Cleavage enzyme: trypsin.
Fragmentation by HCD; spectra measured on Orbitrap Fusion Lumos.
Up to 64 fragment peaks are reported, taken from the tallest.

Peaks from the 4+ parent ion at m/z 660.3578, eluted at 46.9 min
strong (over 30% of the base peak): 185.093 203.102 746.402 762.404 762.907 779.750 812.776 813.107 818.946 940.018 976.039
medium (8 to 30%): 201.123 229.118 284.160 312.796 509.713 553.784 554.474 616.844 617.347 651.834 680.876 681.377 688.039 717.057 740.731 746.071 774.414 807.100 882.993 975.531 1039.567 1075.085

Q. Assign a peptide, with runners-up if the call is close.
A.
  TTVTSAQANKLYQVALFTAANRNR (very high)

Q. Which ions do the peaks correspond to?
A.
b2-H2O	185.093
int(TV)	201.123
b2	203.102
b3-H2O	284.160
y11^2	616.844
y11^2 13C	617.347
y12^2	680.876
y12^2 13C	681.377
y19^3	717.057
y20^3	746.071
y20^3 13C	746.402
y13^2	762.404
y13^2 13C	762.907
y21^3	779.750
y22^3	812.776
y22^3 13C	813.107
y14^2	818.946
y15^2	882.993
y16^2	940.018
y17^2	975.531
y17^2 13C	976.039
y18^2	1039.567
y19^2	1075.085